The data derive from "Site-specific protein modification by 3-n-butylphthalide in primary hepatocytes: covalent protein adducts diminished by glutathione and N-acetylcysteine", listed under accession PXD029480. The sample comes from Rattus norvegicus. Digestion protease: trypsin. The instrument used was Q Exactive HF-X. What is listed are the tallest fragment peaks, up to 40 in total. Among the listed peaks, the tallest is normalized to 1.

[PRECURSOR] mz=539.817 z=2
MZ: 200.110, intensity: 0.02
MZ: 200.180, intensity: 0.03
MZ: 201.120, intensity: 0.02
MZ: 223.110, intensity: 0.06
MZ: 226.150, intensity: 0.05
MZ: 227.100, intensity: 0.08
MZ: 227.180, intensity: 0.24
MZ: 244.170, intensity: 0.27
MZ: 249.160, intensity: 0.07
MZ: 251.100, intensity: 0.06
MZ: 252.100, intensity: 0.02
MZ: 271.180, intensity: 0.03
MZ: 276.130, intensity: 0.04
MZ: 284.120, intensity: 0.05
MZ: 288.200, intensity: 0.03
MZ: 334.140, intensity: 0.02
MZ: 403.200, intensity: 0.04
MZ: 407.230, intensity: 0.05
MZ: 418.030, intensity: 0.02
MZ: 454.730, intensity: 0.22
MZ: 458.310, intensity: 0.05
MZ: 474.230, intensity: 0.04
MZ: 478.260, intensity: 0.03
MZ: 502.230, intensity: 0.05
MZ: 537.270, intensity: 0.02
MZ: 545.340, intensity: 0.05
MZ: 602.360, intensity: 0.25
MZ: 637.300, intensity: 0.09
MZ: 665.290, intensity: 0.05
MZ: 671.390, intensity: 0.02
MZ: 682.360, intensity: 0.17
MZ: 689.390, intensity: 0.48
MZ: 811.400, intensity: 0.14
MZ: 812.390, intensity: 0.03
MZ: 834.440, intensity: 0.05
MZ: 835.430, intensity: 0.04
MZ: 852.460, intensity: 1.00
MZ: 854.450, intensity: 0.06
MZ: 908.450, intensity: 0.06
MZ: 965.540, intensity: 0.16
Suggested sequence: ILYSGSGILR (99%)
Chemical formula: C49H83N13O14
Theoretical neutral mass: 1077.6182 Da
Cleavages seen: 7 of 9
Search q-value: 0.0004
Protein's organism: Rattus norvegicus
Peptide ends: one end was not made by the enzyme
Order not shown by the fragments: G7-I8, L9-R10
Fragment ions: 288.200 = y2+, 458.310 = y4+, 545.340 = y5+, 602.360 = y6+, 689.390 = y7+, 852.460 = y8+, 965.540 = y9+, 271.180 = y2-NH3+, 671.390 = y7-H2O+, 834.440 = y8-H2O+, 835.430 = y8-NH3+, 251.100 = internal YS